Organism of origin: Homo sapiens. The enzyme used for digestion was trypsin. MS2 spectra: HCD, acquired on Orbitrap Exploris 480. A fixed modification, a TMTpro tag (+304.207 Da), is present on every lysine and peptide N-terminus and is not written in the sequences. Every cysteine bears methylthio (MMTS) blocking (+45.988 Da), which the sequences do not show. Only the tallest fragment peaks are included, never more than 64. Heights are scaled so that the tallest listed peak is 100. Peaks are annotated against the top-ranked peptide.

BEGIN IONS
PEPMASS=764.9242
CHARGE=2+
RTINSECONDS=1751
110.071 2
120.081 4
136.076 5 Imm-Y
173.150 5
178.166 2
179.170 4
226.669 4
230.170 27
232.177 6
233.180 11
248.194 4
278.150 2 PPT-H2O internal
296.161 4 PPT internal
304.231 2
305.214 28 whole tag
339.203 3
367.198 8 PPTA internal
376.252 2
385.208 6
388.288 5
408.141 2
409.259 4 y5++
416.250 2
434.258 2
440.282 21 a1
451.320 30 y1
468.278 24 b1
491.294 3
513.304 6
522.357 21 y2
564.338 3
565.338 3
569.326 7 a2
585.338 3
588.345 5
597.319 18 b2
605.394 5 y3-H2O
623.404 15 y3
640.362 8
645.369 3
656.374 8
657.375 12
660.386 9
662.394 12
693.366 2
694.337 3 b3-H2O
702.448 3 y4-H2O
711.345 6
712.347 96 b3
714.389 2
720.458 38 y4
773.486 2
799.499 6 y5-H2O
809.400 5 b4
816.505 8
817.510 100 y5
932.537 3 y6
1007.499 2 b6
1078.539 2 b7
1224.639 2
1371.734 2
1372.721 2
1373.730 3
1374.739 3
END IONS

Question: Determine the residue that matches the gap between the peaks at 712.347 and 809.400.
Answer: The gap is 97.053, which matches proline (P), residue mass 97.053.

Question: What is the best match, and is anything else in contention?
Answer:
1. YEDPPTAK	near certain

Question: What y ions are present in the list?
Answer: y1, y2, y3, y4, y5 and y6.

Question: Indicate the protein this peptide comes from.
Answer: RNA-binding protein EWS (EWSR1, Q01844), residues 417 to 424.

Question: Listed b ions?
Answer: b1, b2, b3, b4, b6 and b7.